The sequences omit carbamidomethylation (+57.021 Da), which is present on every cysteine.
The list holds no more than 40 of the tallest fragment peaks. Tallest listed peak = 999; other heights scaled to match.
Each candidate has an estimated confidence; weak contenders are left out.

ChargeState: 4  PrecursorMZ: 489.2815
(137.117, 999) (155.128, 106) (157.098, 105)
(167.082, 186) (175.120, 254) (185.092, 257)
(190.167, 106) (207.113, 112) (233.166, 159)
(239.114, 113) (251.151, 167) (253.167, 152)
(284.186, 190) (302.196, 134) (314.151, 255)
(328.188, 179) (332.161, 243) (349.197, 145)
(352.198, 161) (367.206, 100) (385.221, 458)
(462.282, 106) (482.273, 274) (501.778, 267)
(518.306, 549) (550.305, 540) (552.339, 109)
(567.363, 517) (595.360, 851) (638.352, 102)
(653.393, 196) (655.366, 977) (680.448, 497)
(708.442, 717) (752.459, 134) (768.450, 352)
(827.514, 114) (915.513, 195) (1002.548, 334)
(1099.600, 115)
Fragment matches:
- y(1), 175.120
- y(4), 518.306
- y(5), 655.366
- y(5)^2, 328.188
- y(6), 768.450
- y(7), 915.513
- y(8), 1002.548
- y(8)^2, 501.778
- y(9), 1099.600
- y(9)^2, 550.305
- y(9)^3, 367.206
- b(3), 385.221
- b(4), 482.273
- b(5), 595.360
- b(6), 708.442
- b(2)-NH3, 253.167
- a(5), 567.363
- a(6), 680.448
- internal PS-CO, 157.098
- internal PS-H2O, 167.082
- internal PS, 185.092
- internal IH, 251.151
- internal FPS-H2O, 314.151
- internal FPS, 332.161
Possible peptides:
1) IRDPILFPSFIHSQKR 0.99
Modifications: none
Calculated monoisotopic mass: 1953.0949 Da
Mass error: +1.0 ppm
Protein: Catalase (CAT, P04040)
Order not shown by the fragments: I1-D3, S13-K15

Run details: The sample was taken from Homo sapiens. The sample: material: cultured colon cancer cells; method: Q Exactive LC-MS/MS. Fragmentation mode: HCD.